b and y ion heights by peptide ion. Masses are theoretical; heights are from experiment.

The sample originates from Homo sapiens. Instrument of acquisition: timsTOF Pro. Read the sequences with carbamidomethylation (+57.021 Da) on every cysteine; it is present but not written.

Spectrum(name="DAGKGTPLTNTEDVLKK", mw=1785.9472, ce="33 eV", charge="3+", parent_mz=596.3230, mz=[275.208,530.257,832.477,946.520,955.484], relInt=[100,81,62,41,39], assignment=["y2","b6","y7","y8","b10"])

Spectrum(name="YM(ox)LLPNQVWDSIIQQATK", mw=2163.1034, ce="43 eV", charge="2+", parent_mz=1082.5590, mz=[311.106,319.198,424.190,447.256,537.274,575.315,688.399,748.370,801.483,876.428,975.497,1003.542,1189.621,1288.690], relInt=[90,89,58,100,94,69,71,12,60,49,45,95,47,47], assignment=["b2","y3","b3","y4","b4","y5","y6","b6","y7","b7","b8","y9","y10","y11"])

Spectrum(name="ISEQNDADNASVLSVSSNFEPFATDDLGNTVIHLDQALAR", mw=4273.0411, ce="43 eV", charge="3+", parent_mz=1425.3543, mz=[558.336,687.294,760.931,987.401,1058.438,1279.138,1322.654], relInt=[24,69,100,59,8,38,42], assignment=["y5","b6","y14 2+","b9","b10","y23 2+","y24 2+"])

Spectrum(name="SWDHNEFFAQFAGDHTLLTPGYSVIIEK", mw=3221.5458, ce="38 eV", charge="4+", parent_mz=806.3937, mz=[502.324,503.284,526.204,532.217,567.736,601.392,640.247,688.424,705.299,740.818,769.290,769.328,908.509,916.358,945.895,981.023,1002.437,1005.562,1058.979,1063.427,1106.609,1109.503,1134.464,1158.029,1219.693,1262.522], relInt=[34,52,56,65,53,40,14,42,67,40,68,39,100,14,79,81,56,32,53,75,23,25,32,48,51,37], assignment=["y4","y9 2+","b4","b8 2+","b9 2+","y5","b5","y6","b11 2+","b12 2+","b6","b13 2+","y8","b7","b16 2+","y18 2+","b17 2+","y9","b18 2+","b8","y10","b19 2+","b9","b20 2+","y11","b10"])

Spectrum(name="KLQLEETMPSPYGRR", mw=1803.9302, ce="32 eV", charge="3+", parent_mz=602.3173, mz=[242.186,331.220,416.725,597.290,661.812,718.354,735.390,741.414,782.383,832.442,838.925], relInt=[70,4,61,58,74,59,22,39,100,33,76], assignment=["b2","y2","y7 2+","y10 2+","y11 2+","y12 2+","y6","b6","y13 2+","y7","y14 2+"])

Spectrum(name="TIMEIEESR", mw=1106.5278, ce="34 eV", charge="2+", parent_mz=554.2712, mz=[262.151,346.180,391.194,475.222,520.236,633.320,762.363,893.403,1006.487], relInt=[37,37,23,35,8,62,61,100,8], assignment=["y2","b3","y3","b4","y4","y5","y6","y7","y8"])